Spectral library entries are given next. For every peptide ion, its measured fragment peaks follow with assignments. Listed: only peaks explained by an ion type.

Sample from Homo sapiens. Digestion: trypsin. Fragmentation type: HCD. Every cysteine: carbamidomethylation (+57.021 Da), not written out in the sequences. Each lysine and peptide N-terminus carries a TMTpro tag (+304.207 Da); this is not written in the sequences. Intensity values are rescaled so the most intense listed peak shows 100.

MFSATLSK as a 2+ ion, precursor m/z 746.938
120.081 4 imm(F)
305.215 49 tag ion
408.261 33 a1
436.256 100 b1
451.321 54 y1
538.353 68 y2
555.329 14 a2
583.324 45 b2
642.359 9 a3
651.436 40 y3
652.342 7 b3-H2O
670.356 51 b3
713.399 19 a4
723.382 10 b4-H2O
734.474 4 y4-H2O
737.932 5 precursor-H2O++
741.393 49 b4
752.485 44 y4
814.443 11 a5
823.521 18 y5
824.429 18 b5-H2O
842.440 77 b5
910.552 32 y6
927.531 11 a6
937.513 23 b6-H2O
955.524 34 b6
1014.562 6 a7
1042.556 24 b7
1057.620 29 y7
Confidence: 0.99

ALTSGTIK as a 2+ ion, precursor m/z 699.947
305.215 52 tag ion
348.258 32 a1
376.253 100 b1
451.322 96 y1
489.337 61 b2
564.406 33 y2
590.385 39 b3
665.455 17 y3
677.416 23 b4
722.474 37 y4
734.438 23 b5
807.492 15 a6
809.508 44 y5
817.476 17 b6-H2O
835.486 68 b6
910.554 44 y6
930.562 18 b7-H2O
948.570 35 b7
1023.639 30 y7
Confidence: 0.99

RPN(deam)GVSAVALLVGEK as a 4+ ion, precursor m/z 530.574
141.065 2 int(SA-H2O)
157.097 2 int(GV)
159.076 3 int(SA)
185.164 3 int(LV-CO)
187.071 2 int(GE)
213.159 2 int(LV)
281.679 2 y2-H2O++
305.215 3 tag ion
337.202 30 b3++
451.320 19 y1
458.762 3 b6++
485.274 1 b7-H2O++
494.281 14 b7++
494.782 14 b7++ iso1
543.814 36 b8++
544.316 41 b8++ iso1
562.350 1 y2-H2O
579.333 94 b9++
579.834 100 b9++ iso1
619.373 3 y3-H2O
635.874 35 b10++
636.376 52 b10++ iso1
673.395 5 b3
692.415 5 b11++
692.918 7 b11++ iso1
736.452 10 y4
987.552 3 b7
1086.620 2 b8
1087.622 2 b8 iso1
1129.659 2 a9
1157.655 8 b9
1158.661 9 b9 iso1
1270.744 3 b10
1271.738 3 b10 iso1
Confidence: 0.98